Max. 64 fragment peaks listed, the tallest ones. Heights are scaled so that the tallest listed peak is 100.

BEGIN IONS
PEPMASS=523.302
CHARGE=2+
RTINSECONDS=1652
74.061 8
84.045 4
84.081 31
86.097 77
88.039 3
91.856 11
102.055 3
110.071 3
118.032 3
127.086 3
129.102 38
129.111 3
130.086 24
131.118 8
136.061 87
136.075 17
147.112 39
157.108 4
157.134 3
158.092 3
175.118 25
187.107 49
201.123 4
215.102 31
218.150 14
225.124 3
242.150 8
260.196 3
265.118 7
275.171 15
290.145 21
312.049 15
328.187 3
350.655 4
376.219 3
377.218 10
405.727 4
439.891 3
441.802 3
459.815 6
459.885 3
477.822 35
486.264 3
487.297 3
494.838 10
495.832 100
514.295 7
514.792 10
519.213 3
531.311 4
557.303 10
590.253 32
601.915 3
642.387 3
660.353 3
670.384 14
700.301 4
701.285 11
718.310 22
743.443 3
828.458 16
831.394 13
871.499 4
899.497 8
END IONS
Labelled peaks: 147.112 -> y1 +K, 218.150 -> y2 +A, 275.171 -> y3 +G, 376.219 -> y4 +T, 486.264 -> b4, 557.303 -> b5 +A, 670.384 -> b6 +L, 828.458 -> b8 +TG, 899.497 -> b9 +A, 129.102 -> y1-H2O, 130.086 -> y1-NH3, 201.123 -> y2-NH3, 377.218 -> b7-H2O^2, 405.727 -> b8-H2O^2, 129.111 -> a1, 871.499 -> a9, 514.295 -> precursor-H2O^2, 514.792 -> precursor-NH3^2, 74.061 -> imm. T, 84.045 -> imm. E-H2O, 84.081 -> imm. K-NH3, 86.097 -> imm. L/I, 102.055 -> imm. E
Suggested sequence: RTVEALTGAK
Assignment confidence: 99%
Modified residues: none
Molecular formula: C44H80N14O15
Monoisotopic mass: 1044.5928 Da
Share of listed intensity explained: 38%
Cleavages seen: 6 of 9
Neutral mass: 1044.589 Da

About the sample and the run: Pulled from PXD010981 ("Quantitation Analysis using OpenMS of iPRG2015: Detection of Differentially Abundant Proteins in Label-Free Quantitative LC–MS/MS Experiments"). Species: Saccharomyces cerevisiae. The sample: strain: S288c (ATCC 204508); material: tryptic digest of whole cells with spiked-in protein digests; spike-in mixture: sample 1. Proteins were subjected to digestion with trypsin. Fragment spectra were generated by HCD and measured on Q Exactive.